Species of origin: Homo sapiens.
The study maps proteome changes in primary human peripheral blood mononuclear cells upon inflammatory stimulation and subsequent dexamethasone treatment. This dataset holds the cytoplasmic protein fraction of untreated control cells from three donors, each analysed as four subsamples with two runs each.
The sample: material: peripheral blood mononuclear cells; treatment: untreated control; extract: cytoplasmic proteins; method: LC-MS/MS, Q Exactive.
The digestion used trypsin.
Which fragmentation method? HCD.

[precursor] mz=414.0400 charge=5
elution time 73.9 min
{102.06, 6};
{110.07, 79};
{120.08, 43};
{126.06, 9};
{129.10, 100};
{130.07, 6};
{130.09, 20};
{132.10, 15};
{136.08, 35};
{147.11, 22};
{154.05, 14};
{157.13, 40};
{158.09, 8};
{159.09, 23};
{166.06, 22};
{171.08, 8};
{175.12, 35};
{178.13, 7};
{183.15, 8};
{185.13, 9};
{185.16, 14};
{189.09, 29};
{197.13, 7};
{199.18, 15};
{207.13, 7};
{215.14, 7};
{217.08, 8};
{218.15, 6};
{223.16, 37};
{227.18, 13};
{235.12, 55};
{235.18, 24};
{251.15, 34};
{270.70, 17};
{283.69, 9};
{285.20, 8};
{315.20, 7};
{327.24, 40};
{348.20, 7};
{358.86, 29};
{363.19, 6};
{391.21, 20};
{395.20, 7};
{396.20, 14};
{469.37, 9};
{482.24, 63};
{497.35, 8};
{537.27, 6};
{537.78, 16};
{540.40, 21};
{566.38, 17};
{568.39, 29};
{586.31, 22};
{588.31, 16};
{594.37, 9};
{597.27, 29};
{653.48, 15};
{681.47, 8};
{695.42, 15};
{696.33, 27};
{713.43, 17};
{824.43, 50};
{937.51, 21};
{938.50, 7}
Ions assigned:
175.12 → y1
395.20 → y3
482.24 → y4
597.27 → y5
696.33 → y6
824.43 → y7
937.51 → y8
537.78 → y9(2+)
358.86 → y9(3+)
586.31 → y10(2+)
391.21 → y10(3+)
285.20 → b2
497.35 → b4
568.39 → b5
681.47 → b6
158.09 → y1-17
540.40 → a5
653.48 → a6
348.20 → int. PHI
110.07 → imm(H)
136.08 → imm(Y)
Peptide: RKLVAIVDPHIKVDSGYR (0.90)
Chemical formula: C93H156N28O25
Precursor mass error: -7.7 ppm
Backbone bonds with an ion: 13 of 17
Protein match: Neutral alpha-glucosidase AB (GANAB, Q14697)
Location: 461-478
Protein's organism: Homo sapiens
Order not fixed by the main ion series: R1-K2, L3-V4, V7-D8, G16-Y17